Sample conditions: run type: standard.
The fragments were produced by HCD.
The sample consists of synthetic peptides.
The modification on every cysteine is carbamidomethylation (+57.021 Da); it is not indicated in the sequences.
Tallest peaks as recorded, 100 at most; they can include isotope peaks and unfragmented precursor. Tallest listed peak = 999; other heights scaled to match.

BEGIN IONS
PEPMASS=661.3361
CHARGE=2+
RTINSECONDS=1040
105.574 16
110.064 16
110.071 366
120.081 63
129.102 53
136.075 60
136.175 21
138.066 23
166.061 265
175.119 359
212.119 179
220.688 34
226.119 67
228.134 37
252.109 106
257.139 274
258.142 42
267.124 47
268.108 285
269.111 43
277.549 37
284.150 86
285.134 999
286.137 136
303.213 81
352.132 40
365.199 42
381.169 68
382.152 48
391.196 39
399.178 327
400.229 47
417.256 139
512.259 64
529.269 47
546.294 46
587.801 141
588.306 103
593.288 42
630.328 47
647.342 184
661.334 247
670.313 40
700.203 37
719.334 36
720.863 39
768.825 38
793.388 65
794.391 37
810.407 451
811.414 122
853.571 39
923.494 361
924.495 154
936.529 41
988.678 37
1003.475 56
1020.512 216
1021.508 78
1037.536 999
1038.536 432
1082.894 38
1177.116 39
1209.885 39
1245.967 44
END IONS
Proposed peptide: FHNLYTENKR (0.99)
Formula: C59H88N18O17
Matched intensity: 80%
Backbone bonds with an ion: 9 of 9
Measured neutral mass: 1320.658 Da
Residues whose order the peaks leave open: none
What each peak is:
  175.119 y1
  303.213 y2
  417.256 y3
  546.294 y4
  647.342 y5
  810.407 y6
  923.494 y7
  1037.536 y8
  587.801 y9^2
  285.134 b2
  399.178 b3
  512.259 b4
  400.229 y3-NH3
  529.269 y4-NH3
  630.328 y5-NH3
  793.388 y6-NH3
  1020.512 y8-NH3
  267.124 b2-H2O
  381.169 b3-H2O
  382.152 b3-NH3
  257.139 a2
  661.334 prec^2
  228.134 int. NL
  252.109 int. HN
  391.196 int. NLY
  110.071 immonium H
  120.081 immonium F
  136.075 immonium Y
  258.142 a2+i
  286.137 b2+i
  588.306 y9^2+i
  794.391 y6-NH3+i
  811.414 y6+i
  924.495 y7+i
  1021.508 y8-NH3+i
  1038.536 y8+i